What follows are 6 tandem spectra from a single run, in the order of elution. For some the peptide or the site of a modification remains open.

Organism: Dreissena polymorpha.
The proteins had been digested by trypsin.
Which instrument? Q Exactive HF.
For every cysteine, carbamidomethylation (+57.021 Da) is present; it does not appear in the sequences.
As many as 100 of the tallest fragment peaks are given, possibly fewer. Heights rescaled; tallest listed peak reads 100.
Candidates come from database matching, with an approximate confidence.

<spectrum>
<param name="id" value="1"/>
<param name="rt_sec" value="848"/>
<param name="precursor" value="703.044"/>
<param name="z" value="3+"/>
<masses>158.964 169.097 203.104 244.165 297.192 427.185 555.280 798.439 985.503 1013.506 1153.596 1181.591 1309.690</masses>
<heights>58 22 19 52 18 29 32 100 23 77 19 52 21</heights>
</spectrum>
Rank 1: TTSNPRPTSAPAKPAEEKPK, probability 90%
Formula: C90H151N27O31 | Bond coverage: 5 of 19 | Protein match: Microtubule-associated protein futsch (DPMN_103399, A0A9D4H9P8)
Explained peaks:
- int AP, 169.097
- b2, 203.104
- y2, 244.165
- int PAK, 297.192
- int PAEE, 427.185
- int PAEEK, 555.280
- y7, 798.439
- b10, 1013.506
- a12, 1153.596
- b12, 1181.591
- b13, 1309.690

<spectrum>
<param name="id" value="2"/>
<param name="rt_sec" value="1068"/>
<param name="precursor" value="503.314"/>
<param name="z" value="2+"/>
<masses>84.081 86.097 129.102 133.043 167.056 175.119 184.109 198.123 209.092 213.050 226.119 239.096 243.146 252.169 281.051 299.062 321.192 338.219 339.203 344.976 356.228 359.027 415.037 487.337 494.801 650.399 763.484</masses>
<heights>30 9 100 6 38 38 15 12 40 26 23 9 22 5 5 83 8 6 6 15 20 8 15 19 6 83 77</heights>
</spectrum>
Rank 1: KNLLSKFR, probability 65%
Explained peaks:
- immonium K-NH3, 84.081
- immonium L/I, 86.097
- y1, 175.119
- b2-NH3, 226.119
- b2, 243.146
- b3-H2O, 338.219
- b3-NH3, 339.203
- b3, 356.228
- precursor-NH3++, 494.801
- y5, 650.399
- y6, 763.484

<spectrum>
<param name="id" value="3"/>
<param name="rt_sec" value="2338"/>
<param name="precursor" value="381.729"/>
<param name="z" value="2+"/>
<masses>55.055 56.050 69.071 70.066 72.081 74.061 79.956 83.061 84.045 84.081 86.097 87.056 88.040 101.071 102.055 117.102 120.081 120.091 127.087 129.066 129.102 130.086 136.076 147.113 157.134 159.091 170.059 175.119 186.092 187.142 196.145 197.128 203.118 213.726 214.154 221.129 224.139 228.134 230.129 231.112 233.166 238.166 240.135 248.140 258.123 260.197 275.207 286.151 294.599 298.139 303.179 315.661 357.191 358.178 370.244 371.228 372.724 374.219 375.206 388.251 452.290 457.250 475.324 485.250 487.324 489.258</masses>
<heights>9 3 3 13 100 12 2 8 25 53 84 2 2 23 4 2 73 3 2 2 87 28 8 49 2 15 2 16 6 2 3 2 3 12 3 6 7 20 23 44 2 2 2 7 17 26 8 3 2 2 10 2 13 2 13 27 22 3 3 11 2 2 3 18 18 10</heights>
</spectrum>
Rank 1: no reliable match

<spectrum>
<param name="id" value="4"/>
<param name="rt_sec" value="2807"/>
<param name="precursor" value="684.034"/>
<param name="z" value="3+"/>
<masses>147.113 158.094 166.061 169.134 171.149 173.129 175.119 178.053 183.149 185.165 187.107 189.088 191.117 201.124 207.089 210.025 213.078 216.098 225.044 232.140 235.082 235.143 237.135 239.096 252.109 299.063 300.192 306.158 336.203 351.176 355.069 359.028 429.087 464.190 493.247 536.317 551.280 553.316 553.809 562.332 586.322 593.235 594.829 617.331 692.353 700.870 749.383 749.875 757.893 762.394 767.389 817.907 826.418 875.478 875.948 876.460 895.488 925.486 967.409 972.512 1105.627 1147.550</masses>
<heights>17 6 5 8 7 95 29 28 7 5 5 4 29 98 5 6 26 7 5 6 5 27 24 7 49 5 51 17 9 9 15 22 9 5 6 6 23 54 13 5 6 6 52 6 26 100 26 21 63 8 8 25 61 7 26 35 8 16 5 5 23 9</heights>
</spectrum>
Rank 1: unassigned

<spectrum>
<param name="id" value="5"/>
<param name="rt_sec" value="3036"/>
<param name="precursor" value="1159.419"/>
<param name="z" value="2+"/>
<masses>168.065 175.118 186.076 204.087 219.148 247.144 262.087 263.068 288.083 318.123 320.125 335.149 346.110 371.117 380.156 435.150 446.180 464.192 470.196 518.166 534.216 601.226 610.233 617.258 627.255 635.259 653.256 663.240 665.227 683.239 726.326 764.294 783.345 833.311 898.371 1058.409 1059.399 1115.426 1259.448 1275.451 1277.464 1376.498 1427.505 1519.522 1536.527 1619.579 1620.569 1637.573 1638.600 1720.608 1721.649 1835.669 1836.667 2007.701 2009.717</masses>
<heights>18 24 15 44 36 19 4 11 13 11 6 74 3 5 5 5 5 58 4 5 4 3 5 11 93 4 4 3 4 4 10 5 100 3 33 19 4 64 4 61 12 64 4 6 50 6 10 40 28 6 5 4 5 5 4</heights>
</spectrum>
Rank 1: unidentified

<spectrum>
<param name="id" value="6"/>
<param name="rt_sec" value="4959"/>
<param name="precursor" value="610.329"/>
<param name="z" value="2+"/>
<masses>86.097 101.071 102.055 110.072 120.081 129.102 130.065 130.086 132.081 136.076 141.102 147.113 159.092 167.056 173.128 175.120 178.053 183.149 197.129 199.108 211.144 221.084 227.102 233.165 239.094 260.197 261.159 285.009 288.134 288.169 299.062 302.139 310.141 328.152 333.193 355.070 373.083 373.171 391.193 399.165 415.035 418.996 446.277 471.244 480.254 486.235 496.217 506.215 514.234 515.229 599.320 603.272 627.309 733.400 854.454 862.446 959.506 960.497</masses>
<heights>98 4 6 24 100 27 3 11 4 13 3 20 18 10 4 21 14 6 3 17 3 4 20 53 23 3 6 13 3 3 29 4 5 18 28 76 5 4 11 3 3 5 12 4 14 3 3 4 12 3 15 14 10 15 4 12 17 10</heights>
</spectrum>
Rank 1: LFPETWLWK, probability 90%
Formula: C63H86N12O13 | Bond coverage: 6 of 8
Explained peaks:
- immonium L/I, 86.097
- immonium E, 102.055
- immonium F, 120.081
- y1-H2O, 129.102
- y1-NH3, 130.086
- y1, 147.113
- immonium W, 159.092
- int PE-CO, 199.108
- int PE, 227.102
- a2, 233.165
- b2, 261.159
- int TW, 288.134
- int PET-H2O, 310.141
- int PET, 328.152
- y2, 333.193
- y3, 446.277
- y7-H2O++, 471.244
- y7++, 480.254
- int PETW, 514.234
- y5, 733.400
- y6, 862.446
- y7, 959.506